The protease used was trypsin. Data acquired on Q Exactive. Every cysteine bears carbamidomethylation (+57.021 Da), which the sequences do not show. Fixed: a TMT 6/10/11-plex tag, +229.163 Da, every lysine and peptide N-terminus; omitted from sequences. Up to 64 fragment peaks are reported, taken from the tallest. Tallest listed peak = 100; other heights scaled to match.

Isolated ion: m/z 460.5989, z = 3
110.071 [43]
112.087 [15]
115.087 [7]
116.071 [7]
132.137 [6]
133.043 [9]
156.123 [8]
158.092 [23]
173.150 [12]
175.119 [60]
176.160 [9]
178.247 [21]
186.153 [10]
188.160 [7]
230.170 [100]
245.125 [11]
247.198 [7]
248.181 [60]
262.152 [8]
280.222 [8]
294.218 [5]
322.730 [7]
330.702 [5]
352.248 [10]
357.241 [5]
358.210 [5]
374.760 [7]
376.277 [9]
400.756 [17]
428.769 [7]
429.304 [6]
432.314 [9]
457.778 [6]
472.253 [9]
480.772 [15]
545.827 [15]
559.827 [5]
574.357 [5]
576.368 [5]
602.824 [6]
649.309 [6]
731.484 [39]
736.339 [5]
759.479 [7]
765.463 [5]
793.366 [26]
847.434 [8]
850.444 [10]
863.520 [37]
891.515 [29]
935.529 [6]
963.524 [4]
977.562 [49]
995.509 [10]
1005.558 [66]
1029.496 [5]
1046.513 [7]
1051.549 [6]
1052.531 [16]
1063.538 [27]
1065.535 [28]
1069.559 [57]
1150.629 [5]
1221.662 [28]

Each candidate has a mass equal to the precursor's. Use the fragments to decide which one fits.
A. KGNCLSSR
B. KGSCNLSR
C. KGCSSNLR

Answer: B (KGSCNLSR).

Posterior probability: 0.99
Annotation: 175.119 y1 +R, 262.152 y2 +S, 649.309 y5 +CNL, 736.339 y6 +S, 793.366 y7 +G, 294.218 b1^2+ +K, 322.730 b2^2+ +G, 731.484 b3 +S, 891.515 b4 +C, 1005.558 b5 +N, 559.827 b6^2+ +L, 158.092 y1-NH3, 245.125 y2-NH3, 358.210 y3-NH3, 472.253 y4-NH3, 357.241 b3-H2O^2+, 863.520 a4, 977.562 a5, 112.087 immonium R-NH3, 133.043 immonium C(cam), 230.170 intact tag